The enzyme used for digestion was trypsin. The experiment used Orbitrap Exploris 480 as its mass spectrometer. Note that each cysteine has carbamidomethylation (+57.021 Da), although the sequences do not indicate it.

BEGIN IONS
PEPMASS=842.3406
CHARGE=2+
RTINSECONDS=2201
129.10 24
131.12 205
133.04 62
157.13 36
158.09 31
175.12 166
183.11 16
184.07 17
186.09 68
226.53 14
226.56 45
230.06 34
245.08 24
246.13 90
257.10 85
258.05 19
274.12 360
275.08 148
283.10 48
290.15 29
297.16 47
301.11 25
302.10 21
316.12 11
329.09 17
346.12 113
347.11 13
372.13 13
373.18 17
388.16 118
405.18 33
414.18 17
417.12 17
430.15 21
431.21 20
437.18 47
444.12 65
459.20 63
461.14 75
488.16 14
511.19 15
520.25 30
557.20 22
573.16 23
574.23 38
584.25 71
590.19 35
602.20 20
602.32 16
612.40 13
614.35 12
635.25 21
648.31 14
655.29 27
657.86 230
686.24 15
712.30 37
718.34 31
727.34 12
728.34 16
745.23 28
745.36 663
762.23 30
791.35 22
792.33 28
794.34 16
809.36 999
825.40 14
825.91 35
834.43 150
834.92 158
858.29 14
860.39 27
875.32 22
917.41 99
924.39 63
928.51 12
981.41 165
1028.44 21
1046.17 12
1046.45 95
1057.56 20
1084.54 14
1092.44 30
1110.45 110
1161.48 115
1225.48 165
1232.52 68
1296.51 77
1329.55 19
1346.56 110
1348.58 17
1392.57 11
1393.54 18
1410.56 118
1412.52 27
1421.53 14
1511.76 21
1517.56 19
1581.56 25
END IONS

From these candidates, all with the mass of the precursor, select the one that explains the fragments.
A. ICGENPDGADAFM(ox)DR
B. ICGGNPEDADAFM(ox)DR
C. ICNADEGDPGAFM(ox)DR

Answer: C, ICNADEGDPGAFM(ox)DR.

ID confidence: almost certain, 99%
Explained peaks: [(175.12, "y(1)"), (290.15, "y(2)"), (437.18, "y(3)"), (584.25, "y(4)"), (655.29, "y(5)"), (712.30, "y(6)"), (809.36, "y(7)"), (405.18, "y(7)++"), (924.39, "y(8)"), (981.41, "y(9)"), (1110.45, "y(10)"), (1225.48, "y(11)"), (1296.51, "y(12)"), (1410.56, "y(13)"), (274.12, "b(2)"), (388.16, "b(3)"), (459.20, "b(4)"), (875.32, "b(8)"), (158.09, "y(1)-NH3"), (373.18, "y(3)-CH4SO"), (520.25, "y(4)-CH4SO"), (648.31, "y(6)-CH4SO"), (745.36, "y(7)-CH4SO"), (791.35, "y(7)-H2O"), (792.33, "y(7)-NH3"), (860.39, "y(8)-CH4SO"), (917.41, "y(9)-CH4SO"), (1046.45, "y(10)-CH4SO"), (1092.44, "y(10)-H2O"), (1161.48, "y(11)-CH4SO"), (1232.52, "y(12)-CH4SO"), (1346.56, "y(13)-CH4SO"), (1393.54, "y(13)-NH3"), (557.20, "b(5)-NH3"), (686.24, "b(6)-NH3"), (858.29, "b(8)-NH3"), (246.13, "a(2)"), (431.21, "a(4)"), (186.09, "int(NA)"), (245.08, "int(DE)"), (275.08, "int(CN)"), (301.11, "int(NAD)"), (302.10, "int(DEG)"), (346.12, "int(CNA)"), (417.12, "int(DEGD)"), (430.15, "int(NADE)"), (461.14, "int(CNAD)"), (635.25, "int(PGAFM(ox)D)"), (133.04, "C(cam) immonium")]